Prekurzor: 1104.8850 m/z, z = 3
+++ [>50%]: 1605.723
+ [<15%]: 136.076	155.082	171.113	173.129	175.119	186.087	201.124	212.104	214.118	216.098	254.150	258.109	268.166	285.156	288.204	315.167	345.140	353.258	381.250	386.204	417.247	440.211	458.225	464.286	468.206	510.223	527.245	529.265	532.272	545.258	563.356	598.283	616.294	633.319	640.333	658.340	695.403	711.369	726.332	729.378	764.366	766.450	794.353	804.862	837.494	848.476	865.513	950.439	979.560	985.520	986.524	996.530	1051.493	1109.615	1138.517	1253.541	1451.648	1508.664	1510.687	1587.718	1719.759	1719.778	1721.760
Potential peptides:
1. SLSQELAPLGITVNAVNPGPTDSTWMTDEIR (99%)
Mods: none
Elemental formula: C143H230N38O50S
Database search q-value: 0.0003
Measured neutral mass: 3311.633 Da
Stretches of unproven order: S1-L2, S3-E5, P8-G10, T12-V16, P20-T21
Marked peaks: int. PG = 155.082, int. LG = 171.113, a2 = 173.129, y1 = 175.119, int. NA = 186.087, b2 = 201.124, int. NP = 212.104, int. VN = 214.118, int. SQ = 216.098, int. QE = 258.109, int. PLG = 268.166, int. VNA = 285.156, y2 = 288.204, int. TVN = 315.167, int. SQE = 345.140, int. PLGI = 381.250, int. TVNA = 386.204, y3 = 417.247, int. LSQE = 458.225, int. PGPTD = 468.206, b5-H2O = 527.245, y4 = 532.272, b5 = 545.258, y5-NH3 = 616.294, y5 = 633.319, b6-H2O = 640.333, b6 = 658.340, b7-H2O = 711.369, y12++ = 726.332, b7 = 729.378, y6 = 764.366, y14-H2O++ = 794.353, y7 = 950.439, b10 = 996.530, y8 = 1051.493, b11 = 1109.615, y9 = 1138.517, y10 = 1253.541, y12 = 1451.648, y13 = 1508.664, y14-H2O = 1587.718, y14 = 1605.723, y15 = 1719.759

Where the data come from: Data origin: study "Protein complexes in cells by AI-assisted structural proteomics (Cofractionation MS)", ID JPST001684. The sample originates from Bacillus subtilis subsp. subtilis str. 168. Proteins were subjected to digestion with trypsin. The experiment used Q Exactive as its mass spectrometer.